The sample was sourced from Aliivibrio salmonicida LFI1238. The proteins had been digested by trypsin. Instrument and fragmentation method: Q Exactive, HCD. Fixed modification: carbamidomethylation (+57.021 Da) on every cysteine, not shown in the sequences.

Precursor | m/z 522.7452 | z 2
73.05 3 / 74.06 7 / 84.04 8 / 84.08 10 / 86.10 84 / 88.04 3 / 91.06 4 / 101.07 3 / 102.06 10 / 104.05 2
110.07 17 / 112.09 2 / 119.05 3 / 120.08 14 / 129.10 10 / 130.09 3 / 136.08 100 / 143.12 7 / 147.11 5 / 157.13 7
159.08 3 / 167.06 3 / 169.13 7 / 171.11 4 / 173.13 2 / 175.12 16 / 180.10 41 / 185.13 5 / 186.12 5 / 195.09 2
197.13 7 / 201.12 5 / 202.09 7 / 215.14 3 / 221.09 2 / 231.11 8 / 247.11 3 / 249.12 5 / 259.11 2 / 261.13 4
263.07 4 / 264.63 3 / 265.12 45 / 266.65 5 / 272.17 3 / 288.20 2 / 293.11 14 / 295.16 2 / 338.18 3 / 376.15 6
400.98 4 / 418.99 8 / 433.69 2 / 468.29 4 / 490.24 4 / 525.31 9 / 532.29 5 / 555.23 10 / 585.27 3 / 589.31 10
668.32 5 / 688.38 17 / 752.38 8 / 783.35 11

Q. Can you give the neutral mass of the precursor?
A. 1043.476 Da. Working: subtract the proton mass 1.00728 from the m/z, then multiply by 2.

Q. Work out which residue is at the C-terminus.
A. Arginine, symbol R.

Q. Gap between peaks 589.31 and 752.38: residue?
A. Between the peaks lies a gap of 163.07, matching tyrosine (Y), for which the residue mass is 163.06.

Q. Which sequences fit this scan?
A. YEYGPM(+15.99)LR (0.99)

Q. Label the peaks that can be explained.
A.
m/z 84.04: immonium E-H2O
m/z 86.10: immonium L/I
m/z 102.06: immonium E
m/z 104.05: immonium M
m/z 112.09: immonium R-NH3
m/z 136.08: immonium Y
m/z 175.12: y1
m/z 221.09: int(YG)
m/z 265.12: a2
m/z 266.65: y4 2+
m/z 288.20: y2
m/z 293.11: b2
m/z 295.16: y5 2+
m/z 468.29: y4-CH4SO
m/z 525.31: y5-CH4SO
m/z 532.29: y4
m/z 589.31: y5
m/z 688.38: y6-CH4SO
m/z 752.38: y6
Looks chimeric with: LM(+15.99)DLGCYR, 2+, precursor 522.24. Ions: b2 261.13, y2 338.18, b3 376.15, y4 555.23, y5 668.32, y6 783.35